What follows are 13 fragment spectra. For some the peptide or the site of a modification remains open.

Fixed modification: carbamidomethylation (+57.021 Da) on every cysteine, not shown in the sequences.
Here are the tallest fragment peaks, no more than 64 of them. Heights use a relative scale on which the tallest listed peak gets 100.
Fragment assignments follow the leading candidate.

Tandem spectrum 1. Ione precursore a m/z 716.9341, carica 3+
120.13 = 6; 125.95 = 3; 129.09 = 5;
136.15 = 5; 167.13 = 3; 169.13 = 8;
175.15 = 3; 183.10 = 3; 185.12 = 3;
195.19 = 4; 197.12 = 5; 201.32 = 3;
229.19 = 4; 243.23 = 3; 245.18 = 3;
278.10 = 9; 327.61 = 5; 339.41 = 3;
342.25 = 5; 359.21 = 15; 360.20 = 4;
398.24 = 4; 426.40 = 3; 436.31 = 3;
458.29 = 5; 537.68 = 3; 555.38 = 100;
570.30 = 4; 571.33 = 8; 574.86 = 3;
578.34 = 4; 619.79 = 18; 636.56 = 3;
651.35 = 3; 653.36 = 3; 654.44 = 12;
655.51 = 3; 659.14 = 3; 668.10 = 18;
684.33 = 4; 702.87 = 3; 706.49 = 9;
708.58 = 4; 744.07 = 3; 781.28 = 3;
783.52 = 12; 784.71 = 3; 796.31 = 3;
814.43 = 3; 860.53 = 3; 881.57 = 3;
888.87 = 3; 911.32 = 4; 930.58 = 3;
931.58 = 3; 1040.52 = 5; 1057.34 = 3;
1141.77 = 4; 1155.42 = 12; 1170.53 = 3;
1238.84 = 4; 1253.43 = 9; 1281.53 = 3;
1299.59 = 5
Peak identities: nothing assigned
Best hit: not identified

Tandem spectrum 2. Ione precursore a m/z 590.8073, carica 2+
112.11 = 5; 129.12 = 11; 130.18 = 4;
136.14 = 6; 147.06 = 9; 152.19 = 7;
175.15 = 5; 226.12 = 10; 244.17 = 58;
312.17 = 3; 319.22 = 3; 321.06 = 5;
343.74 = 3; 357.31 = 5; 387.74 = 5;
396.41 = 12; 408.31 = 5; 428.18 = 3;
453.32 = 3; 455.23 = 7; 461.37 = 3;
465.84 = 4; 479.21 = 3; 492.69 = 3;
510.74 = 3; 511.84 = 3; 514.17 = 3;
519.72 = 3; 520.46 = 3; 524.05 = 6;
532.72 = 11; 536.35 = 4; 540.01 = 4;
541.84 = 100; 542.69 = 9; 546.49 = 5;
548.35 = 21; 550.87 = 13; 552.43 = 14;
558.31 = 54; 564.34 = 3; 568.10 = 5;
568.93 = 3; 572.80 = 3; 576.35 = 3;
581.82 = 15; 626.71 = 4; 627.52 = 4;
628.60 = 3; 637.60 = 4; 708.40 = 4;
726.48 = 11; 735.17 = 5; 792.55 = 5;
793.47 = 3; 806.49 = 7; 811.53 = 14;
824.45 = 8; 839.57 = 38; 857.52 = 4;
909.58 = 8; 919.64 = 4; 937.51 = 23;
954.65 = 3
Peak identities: a1 or y1-18 (129.12), y1 (147.06), y2-18 (226.12), y2 (244.17), b2-17 (321.06), y3 (357.31), y4 (428.18), b4-98 (455.23), b4-17 (536.35), parent-98^2 (541.84), parent-18^2 (581.82), b7-98 (726.48), b7-18 (806.49), b7 (824.45), b8-98 (839.57), a8 (909.58), b8 (937.51)
Best hit: RT(ph)QSLSALPK
Estimated probability: 90%
Other contenders: RTQS(ph)LSALPK, 10%
The fragments leave the site open.
Elemental formula: C47H86N15O18P
Theoretical neutral mass: 1179.6013 Da

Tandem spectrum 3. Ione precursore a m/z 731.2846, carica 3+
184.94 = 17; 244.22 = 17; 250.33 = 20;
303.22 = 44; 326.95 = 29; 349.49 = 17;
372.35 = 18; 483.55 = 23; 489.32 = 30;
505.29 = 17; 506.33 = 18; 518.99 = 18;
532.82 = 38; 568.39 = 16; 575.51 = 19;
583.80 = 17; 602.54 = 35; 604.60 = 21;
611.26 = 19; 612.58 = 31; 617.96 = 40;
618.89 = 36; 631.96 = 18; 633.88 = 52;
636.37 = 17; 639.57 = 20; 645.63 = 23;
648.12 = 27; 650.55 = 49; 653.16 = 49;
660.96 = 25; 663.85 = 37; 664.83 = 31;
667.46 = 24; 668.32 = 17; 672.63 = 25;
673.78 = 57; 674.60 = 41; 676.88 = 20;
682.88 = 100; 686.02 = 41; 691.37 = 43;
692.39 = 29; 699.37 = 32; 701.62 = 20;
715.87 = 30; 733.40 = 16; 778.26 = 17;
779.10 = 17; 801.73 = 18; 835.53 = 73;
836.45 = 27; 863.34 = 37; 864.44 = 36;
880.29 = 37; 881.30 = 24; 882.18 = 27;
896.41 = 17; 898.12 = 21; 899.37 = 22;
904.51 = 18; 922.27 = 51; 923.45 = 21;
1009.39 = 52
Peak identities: b4^2 (244.22), y2 (303.22), b3 (372.35), y4 (489.32), y10^2 (505.29), y13^2 (648.12), y6 (691.37), y7 (778.26), y8 (835.53), y8 iso1 (836.45), b18-98^2 (896.41), y9-18 (904.51), y9 (922.27), y9 iso1 (923.45), y10 or b19^2 (1009.39)
Best hit: QRSDDES(ph)PSTSSGSSDADQR
Estimated probability: 55%
Other contenders: QRS(ph)DDESPSTSSGSSDADQR, 35%
The fragments leave the site open.

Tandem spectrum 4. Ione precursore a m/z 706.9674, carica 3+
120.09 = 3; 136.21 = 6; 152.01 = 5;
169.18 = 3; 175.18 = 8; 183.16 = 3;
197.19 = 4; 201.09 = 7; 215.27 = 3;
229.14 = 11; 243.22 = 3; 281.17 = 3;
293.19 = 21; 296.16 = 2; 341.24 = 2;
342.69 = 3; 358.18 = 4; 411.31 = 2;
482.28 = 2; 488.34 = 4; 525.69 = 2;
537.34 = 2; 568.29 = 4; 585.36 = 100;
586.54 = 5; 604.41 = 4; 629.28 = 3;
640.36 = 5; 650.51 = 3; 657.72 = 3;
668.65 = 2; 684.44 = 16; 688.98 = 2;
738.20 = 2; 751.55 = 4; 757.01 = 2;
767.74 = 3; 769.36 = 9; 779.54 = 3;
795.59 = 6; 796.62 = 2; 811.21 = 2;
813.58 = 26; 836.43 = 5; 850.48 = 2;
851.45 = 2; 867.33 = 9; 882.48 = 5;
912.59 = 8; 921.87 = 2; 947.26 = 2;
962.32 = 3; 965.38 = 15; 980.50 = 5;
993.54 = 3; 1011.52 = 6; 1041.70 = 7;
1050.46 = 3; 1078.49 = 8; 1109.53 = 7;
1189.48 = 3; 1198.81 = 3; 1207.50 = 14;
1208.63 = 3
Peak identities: y1 (175.18), y5^2 (293.19), y4 (488.34), y5 (585.36), y5 iso1 (586.54), b10^2 (604.41), y6 (684.44), y7-18 (795.59), y7 (813.58), b7 (836.43), b8-98 (867.33), y8 (912.59), b8 (965.38), b9-98 (980.50), y9 (1041.70), b9 (1078.49), b10-98 (1109.53), b10-18 (1189.48), b10 (1207.50)
Best hit: AVDS(ph)S(ph)SEEIEVEVPVVDR
Estimated probability: 40%
Other contenders: AVDS(ph)SS(ph)EEIEVEVPVVDR, 35%; AVDSS(ph)S(ph)EEIEVEVPVVDR, 25%
The fragments leave the site open.

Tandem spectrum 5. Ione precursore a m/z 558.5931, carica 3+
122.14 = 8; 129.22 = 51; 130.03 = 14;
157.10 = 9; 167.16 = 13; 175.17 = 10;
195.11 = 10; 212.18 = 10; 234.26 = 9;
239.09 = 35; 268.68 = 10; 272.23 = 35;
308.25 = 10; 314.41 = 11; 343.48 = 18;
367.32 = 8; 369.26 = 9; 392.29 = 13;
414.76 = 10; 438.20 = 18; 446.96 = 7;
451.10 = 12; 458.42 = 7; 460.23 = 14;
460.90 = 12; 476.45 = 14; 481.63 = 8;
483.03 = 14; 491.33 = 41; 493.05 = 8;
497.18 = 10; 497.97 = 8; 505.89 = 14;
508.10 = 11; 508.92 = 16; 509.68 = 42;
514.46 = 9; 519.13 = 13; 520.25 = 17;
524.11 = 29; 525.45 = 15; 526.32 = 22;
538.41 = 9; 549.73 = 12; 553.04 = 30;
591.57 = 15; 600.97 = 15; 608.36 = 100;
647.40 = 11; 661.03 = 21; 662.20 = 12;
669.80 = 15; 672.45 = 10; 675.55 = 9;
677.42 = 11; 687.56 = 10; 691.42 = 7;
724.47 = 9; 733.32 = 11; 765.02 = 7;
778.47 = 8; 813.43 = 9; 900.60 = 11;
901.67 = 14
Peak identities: y1-18 (129.22), y2 (234.26), b2 (239.09), y8^3 (272.23), y4 (392.29), y9^2 (451.10), y5 (491.33), b4 (493.05), y12^2 (591.57), b6 (661.03), y8 (813.43), y9 (900.60)
Best hit: THSS(ph)PALSQGHVTGSK
Estimated probability: 55%
Other contenders: THS(ph)SPALSQGHVTGSK, 45%
The fragments leave the site open.

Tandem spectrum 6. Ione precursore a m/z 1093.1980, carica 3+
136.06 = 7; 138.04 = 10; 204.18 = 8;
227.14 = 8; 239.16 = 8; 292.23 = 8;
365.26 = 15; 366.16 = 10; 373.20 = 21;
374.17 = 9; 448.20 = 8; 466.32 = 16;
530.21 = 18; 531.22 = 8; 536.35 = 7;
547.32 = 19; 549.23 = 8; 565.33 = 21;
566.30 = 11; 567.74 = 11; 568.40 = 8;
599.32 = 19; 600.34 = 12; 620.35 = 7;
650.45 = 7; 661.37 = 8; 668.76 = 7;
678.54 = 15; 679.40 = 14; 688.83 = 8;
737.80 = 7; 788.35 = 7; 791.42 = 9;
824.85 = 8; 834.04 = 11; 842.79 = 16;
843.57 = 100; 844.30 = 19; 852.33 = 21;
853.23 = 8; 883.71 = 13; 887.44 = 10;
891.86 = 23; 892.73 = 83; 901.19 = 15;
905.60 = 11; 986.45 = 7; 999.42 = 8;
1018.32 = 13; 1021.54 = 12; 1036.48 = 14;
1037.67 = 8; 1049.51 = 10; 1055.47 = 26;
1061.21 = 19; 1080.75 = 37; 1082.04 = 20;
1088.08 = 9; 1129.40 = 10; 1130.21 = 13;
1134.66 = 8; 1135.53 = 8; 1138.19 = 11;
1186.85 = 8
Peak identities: b3 (365.26), y3 (373.20), b4-18 (448.20), b4 (466.32), b5-18 (547.32), b5 (565.33), y9^2 (567.74), y5 (599.32), a6 (650.45), b6-17 (661.37), b6 (678.54), b7 or y20^3 (791.42), y14^2 (843.57), y15^2 (891.86), b9 (1021.54), y9-98 (1036.48), y9-98 iso1 (1037.67), y18^2 (1080.75), y19^2 (1129.40), y9 (1134.66), y20^2 (1186.85)
Best hit: INHTVILDDPFDDPPDLLIPDRS(ph)PEPTR
Estimated probability: 99%
Elemental formula: C142H222N37O50P
Theoretical neutral mass: 3276.5704 Da

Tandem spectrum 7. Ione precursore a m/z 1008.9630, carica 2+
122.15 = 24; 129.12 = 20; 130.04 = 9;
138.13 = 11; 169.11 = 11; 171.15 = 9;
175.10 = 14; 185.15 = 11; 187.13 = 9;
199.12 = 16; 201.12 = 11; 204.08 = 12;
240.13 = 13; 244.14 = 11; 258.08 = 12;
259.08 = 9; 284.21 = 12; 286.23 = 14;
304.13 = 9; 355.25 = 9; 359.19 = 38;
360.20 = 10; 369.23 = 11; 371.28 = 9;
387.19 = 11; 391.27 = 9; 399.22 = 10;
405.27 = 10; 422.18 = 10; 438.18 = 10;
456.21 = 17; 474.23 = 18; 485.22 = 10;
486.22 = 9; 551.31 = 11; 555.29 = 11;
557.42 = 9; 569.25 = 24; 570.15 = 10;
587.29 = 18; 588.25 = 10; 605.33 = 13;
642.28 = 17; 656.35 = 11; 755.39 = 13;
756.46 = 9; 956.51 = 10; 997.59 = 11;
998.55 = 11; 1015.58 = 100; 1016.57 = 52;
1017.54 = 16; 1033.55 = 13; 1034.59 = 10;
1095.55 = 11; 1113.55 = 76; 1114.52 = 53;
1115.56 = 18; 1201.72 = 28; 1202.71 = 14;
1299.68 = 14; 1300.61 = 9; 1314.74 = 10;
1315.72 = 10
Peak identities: nothing assigned
Best hit: no reliable match

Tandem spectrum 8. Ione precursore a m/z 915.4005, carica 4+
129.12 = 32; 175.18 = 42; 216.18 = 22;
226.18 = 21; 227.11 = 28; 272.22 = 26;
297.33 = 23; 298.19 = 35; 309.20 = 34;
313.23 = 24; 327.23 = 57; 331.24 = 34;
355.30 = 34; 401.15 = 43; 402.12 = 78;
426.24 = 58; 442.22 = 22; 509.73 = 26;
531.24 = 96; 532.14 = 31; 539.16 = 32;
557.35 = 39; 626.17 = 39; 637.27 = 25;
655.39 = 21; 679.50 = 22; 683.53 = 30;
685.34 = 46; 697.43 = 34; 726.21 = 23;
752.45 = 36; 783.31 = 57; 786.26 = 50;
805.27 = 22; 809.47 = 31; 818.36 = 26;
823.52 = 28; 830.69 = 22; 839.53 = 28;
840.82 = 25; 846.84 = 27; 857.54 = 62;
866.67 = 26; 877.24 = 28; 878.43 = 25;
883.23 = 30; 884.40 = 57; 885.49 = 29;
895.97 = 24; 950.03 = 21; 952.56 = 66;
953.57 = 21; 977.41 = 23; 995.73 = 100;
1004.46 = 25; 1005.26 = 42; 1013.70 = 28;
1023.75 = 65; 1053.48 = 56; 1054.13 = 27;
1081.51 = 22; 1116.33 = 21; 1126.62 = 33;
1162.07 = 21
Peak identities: nothing assigned
Best hit: no peptide assigned

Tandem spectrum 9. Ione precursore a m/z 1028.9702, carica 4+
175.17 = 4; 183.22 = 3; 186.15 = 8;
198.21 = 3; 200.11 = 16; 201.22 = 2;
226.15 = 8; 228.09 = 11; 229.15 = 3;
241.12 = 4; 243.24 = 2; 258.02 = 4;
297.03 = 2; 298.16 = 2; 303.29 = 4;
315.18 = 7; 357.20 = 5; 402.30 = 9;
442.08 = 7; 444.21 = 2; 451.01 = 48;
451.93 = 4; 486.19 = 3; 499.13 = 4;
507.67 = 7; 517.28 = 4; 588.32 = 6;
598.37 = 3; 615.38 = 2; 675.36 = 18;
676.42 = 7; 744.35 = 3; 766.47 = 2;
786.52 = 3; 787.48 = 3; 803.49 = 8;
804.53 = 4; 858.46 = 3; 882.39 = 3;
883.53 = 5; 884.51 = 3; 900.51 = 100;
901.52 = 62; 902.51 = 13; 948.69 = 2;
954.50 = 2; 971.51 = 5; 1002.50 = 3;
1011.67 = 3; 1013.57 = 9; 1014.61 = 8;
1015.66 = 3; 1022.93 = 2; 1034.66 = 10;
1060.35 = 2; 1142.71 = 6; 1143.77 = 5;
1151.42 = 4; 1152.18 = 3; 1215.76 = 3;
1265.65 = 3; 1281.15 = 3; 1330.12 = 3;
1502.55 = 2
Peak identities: y1 (175.17), a2 (200.11), b2 (228.09), y2 (303.29), b3 (357.20), y3 (402.30), y8^2 (451.01), b4 (486.19), y4 (517.28), y5 (588.32), b5 (615.38), y6 (675.36), y6 iso1 (676.42), b6 (744.35), y7 (803.49), y7 iso1 (804.53), b7 (858.46), y8-17 (883.53), y8-17 iso1 (884.51), y8 (900.51), y8 iso1 (901.52), b8 (971.51), y9 (1013.57), y10 (1142.71), b21-98^2 (1215.76)
Best hit: NLEEEENLGKGEYQESLRS(ph)LEEEGQELPQSADVQR
Estimated probability: 60%
Other contenders: NLEEEENLGKGEYQES(ph)LRSLEEEGQELPQSADVQR, 40%
The fragments leave the site open.

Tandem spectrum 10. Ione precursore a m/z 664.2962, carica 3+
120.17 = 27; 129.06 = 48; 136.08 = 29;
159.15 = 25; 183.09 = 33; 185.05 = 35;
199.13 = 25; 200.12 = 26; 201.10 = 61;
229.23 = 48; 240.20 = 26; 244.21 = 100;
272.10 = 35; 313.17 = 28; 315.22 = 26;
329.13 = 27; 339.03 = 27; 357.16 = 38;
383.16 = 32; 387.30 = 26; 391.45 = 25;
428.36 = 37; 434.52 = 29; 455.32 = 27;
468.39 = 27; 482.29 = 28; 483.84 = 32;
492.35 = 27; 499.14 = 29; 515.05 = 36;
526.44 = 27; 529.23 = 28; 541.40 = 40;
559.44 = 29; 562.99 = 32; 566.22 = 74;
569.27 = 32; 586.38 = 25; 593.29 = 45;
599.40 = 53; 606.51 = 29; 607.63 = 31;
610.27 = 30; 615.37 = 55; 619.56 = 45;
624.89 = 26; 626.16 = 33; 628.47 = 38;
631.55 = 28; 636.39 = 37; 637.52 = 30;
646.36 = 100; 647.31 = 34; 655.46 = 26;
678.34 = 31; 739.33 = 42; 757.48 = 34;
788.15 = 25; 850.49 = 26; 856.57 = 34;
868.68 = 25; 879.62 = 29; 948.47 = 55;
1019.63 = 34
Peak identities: b2 (229.23), y2 (244.21), y3 (315.22), b4 (428.36), b9-18^2 (455.32), y4 (482.29), b5 (541.40), y10-18^2 (559.44), y5 (569.27), b6 (628.47), b7 (757.48), b8 (856.57)
Best hit: VEQALSEVASS(ph)LQSS(ph)APK
Estimated probability: 40%
Other contenders: VEQALSEVAS(ph)SLQSS(ph)APK, 25%; VEQALSEVASS(ph)LQS(ph)SAPK, 15%; VEQALSEVAS(ph)SLQS(ph)SAPK, 15%
The fragments leave the site open.

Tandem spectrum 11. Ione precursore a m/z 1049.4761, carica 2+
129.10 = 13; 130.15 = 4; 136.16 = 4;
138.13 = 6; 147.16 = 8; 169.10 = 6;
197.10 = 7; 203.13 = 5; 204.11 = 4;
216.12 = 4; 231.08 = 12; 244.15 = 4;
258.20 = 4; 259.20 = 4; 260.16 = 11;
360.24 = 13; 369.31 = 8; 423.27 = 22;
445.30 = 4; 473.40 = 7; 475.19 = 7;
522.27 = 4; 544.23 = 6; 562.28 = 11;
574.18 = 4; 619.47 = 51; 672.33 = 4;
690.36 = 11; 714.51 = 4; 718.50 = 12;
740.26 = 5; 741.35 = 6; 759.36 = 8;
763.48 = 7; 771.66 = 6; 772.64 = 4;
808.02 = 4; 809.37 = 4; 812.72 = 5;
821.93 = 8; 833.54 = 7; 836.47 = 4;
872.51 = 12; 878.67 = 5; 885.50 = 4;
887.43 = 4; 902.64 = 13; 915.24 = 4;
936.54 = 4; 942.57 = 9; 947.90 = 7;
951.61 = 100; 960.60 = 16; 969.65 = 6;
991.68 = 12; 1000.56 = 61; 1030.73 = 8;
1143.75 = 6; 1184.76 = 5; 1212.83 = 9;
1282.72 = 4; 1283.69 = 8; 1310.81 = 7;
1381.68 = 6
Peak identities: y1-18 (129.10), Imm-Y (136.16), y1 (147.16), a2 (203.13), b2 (231.08), y2 (260.16), b3 (360.24), y3 (423.27), b4 (475.19), y4 (522.27), b5-18 (544.23), b5 (562.28), y5 (619.47), b6-18 (672.33), b6 (690.36), y6 (718.50), b7-98 (759.36), y13-98^2 (763.48), y7 (833.54), b8-98 (872.51), y15-98^2 (885.50), y8-98 (902.64), y9-98 (1030.73), y10-98 (1143.75), y11-98 (1310.81), b12-98 (1381.68)
Best hit: TEEDSKS(ph)IKS(ph)DVPVYLK
Estimated probability: 90%
Other contenders: TEEDS(ph)KSIKS(ph)DVPVYLK, 5%
The fragments leave the site open.
Elemental formula: C85H142N20O37P2
Theoretical neutral mass: 2096.9320 Da

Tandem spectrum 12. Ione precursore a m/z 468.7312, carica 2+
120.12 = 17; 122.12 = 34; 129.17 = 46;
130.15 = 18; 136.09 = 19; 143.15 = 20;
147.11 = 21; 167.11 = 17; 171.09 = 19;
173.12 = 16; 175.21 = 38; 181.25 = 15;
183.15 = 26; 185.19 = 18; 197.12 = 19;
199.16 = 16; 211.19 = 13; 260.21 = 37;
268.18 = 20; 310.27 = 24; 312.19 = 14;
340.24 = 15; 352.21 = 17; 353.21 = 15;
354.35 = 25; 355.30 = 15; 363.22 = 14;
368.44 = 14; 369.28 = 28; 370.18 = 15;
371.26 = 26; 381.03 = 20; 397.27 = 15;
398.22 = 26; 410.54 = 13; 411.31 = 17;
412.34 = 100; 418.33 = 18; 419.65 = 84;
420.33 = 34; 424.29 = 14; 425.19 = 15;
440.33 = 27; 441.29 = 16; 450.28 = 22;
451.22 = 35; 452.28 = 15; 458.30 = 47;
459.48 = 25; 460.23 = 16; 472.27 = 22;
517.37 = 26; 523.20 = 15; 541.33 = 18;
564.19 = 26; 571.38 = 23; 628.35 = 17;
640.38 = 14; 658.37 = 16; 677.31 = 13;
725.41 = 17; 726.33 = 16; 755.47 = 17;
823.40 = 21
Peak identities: y1 (175.21), b2-98 (181.25), b3-98 (268.18), y3 (371.26), parent-98^2 (419.65), y4 (458.30), y5 (571.38), y6 (658.37), y7 (755.47)
Best hit: T(ph)PSISPVR
Estimated probability: 90%
Other contenders: TPS(ph)ISPVR, 10%
The fragments leave the site open.
Elemental formula: C37H66N11O15P
Theoretical neutral mass: 935.4477 Da

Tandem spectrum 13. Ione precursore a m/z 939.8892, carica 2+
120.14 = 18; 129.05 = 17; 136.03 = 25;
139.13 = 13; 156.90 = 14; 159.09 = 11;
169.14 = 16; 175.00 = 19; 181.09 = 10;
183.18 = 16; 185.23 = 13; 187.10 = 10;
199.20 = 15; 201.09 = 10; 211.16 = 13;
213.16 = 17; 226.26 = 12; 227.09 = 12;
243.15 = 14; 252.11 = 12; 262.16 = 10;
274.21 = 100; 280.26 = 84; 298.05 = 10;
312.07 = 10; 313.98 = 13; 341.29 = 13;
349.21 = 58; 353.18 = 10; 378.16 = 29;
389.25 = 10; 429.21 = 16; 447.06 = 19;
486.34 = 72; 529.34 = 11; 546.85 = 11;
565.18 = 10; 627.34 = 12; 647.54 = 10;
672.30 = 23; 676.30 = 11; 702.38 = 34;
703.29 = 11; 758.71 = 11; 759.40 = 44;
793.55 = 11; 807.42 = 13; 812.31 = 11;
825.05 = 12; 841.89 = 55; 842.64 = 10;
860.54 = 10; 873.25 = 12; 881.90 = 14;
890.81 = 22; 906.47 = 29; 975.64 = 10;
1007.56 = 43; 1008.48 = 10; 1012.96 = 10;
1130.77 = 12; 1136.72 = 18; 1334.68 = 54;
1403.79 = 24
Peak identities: Imm-F (120.14), Imm-W (159.09), y1 (175.00), y2 (274.21), b3-98 (280.26), b3 (378.16), y3 (389.25), y4 (486.34), y5 (672.30), y12-98^2 (702.38), y6 (759.40), y7 (906.47), y8 (1007.56), y8 iso1 (1008.48), y11 (1334.68)
Best hit: S(ph)PLS(ph)PTETFSWPDVR
Estimated probability: 99%
Elemental formula: C78H117N19O31P2
Theoretical neutral mass: 1877.7638 Da

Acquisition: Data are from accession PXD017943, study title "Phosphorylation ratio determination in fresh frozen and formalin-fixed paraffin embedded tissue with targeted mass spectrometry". In terms of species, the sample is from Homo sapiens. The experiment used Orbitrap Fusion Lumos as its mass spectrometer. The fragment scans are low resolution (about ±0.5 m/z).